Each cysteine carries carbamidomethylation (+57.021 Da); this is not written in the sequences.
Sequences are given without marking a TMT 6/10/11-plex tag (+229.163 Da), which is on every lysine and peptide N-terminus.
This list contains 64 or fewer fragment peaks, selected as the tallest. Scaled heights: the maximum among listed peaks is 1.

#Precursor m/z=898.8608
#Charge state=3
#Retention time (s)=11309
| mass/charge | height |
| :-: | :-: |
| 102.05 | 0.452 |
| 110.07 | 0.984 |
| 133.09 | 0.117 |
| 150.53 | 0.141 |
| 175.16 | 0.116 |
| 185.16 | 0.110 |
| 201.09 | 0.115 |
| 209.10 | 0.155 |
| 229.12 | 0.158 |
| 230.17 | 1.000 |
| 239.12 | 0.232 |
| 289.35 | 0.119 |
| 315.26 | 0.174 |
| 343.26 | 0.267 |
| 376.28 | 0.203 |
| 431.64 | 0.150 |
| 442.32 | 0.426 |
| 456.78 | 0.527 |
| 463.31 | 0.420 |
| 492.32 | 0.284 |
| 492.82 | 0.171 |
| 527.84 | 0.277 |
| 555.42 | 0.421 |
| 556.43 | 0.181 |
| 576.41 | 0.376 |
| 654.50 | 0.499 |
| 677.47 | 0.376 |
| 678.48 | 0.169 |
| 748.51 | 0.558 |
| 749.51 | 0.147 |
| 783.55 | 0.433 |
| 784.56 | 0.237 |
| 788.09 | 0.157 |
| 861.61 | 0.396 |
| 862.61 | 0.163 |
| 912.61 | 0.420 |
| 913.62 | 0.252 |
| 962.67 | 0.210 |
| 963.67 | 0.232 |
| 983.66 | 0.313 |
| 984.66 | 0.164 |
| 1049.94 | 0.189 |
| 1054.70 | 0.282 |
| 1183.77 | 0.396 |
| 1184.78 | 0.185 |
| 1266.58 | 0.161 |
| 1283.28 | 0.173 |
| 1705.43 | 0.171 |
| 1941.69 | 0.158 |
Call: IVIVEEAAEVLEAHTIATLSK [firm, 99%]
PTMs: only the fixed ones
Calculated mass: 2693.5621 Da
Precursor error: -0.6 ppm
Intensity explained: 71%
Backbone bonds with an ion: 16 of 20
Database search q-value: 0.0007
Protein match: NFX1-type zinc finger-containing protein 1 (Znfx1, Q8R151)
Residues: 995-1015
Organism: Mus musculus
Fragment annotation: 110.07 is imm(H), 315.26 is a1, 343.26 is b1, 376.28 is y1, 431.64 is y6²⁺, 442.32 is b2, 456.78 is b6²⁺, 463.31 is y2, 492.32 is b7²⁺, 527.84 is b8²⁺, 555.42 is b3, 556.43 is b3 isotope, 576.41 is y3, 654.50 is b4, 677.47 is y4, 678.48 is y4 isotope, 748.51 is y5, 749.51 is y5 isotope, 783.55 is b5, 784.56 is b5 isotope, 861.61 is y6, 862.61 is y6 isotope, 912.61 is b6, 913.62 is b6 isotope, 962.67 is y7, 983.66 is b7, 984.66 is b7 isotope, 1054.70 is b8, 1183.77 is b9, 1184.78 is b9 isotope

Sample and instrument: This sample is of Mus musculus origin. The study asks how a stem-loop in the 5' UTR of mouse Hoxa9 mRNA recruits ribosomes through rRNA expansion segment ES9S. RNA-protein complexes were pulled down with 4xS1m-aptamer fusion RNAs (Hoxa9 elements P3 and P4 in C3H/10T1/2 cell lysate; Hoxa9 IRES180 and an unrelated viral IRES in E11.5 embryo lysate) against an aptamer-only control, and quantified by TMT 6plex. Sample details: strain: FVB; material: embryo lysate; time: embryonic day 11.5; extract: 4xS1m aptamer RNA pulldown, RNase A eluate. The peptides come from proteins digested with trypsin. Spectra were recorded on LTQ Orbitrap Elite using HCD fragmentation. The fragment scans are low resolution (about ±0.5 m/z).